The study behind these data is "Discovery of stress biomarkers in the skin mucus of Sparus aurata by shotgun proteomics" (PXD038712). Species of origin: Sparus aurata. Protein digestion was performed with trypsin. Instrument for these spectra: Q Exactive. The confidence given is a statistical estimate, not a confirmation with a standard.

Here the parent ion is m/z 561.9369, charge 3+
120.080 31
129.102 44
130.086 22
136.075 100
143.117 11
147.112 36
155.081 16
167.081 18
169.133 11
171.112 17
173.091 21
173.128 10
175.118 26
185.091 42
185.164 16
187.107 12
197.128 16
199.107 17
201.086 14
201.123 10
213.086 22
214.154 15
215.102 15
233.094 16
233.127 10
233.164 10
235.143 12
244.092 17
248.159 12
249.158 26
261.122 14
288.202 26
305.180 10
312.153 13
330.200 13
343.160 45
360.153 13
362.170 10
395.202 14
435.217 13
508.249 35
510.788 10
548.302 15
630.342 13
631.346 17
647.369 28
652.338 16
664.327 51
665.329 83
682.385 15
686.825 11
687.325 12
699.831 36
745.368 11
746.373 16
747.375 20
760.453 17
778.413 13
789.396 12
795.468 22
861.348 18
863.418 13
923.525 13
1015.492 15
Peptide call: DPVLEDPEHNVYTR
Chance of being right: 0.90
Chemical formula: C73H110N20O26; Matched intensity: 24%; Backbone bonds with an ion: 6 of 13; Protein: 5'-AMP-activated protein kinase subunit gamma-1 (PRKAG1, A0A671TI77); Location: 16-29; Residues the ladder does not order: D1-P2, L4-D6, P7-E8, N10-T13
Peak identities: immonium Y 136.075; y1 175.118; a2 185.091; b2 213.086; b3 312.153; y6 2+ 395.202; y8 2+ 508.249; y5 652.338; y11 2+ 686.825; y11 2+ 13C 687.325; y6 789.396; y8 1015.492